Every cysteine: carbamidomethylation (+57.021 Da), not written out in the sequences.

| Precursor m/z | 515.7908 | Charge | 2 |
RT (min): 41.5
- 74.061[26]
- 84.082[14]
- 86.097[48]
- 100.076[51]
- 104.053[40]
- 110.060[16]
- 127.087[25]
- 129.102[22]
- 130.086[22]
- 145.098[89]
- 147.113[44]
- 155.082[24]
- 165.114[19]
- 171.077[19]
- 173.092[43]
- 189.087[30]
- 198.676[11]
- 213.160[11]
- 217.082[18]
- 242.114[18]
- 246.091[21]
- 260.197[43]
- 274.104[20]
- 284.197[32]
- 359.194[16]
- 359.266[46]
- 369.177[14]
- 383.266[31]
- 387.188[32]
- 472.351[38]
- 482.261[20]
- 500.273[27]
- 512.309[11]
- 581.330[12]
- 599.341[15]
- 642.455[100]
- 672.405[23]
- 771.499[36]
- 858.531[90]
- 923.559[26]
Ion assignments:
| m/z | ion |
|---|---|
| 147.113 | y1 +K |
| 672.405 | y6 |
| 246.091 | b2 +MN |
| 129.102 | y1-H2O |
| 130.086 | y1-NH3 |
| 84.082 | immonium K-NH3 |
| 86.097 | immonium L/I |
| 104.053 | immonium M |
Proposed sequence: MNINIQAVK (prob. 60%); or MNINLQAVK (prob. 30%)
Observed mass: 1029.567 Da
Apparently also in the isolation window: ATSEGIIVIK, 2+, precursor 515.81. Ions: b2 173.092, y2 260.197, y3 359.266, y4 472.351, y6 642.455, y7 771.499, y8 858.531

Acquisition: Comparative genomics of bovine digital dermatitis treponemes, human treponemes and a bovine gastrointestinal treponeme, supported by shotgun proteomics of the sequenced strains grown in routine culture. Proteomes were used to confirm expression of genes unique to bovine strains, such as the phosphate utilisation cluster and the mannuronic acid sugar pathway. Recorded for this sample: organism: Treponema phagedenis; material: cell pellet. Proteolytic enzyme: trypsin. MS/MS acquired on Q Exactive.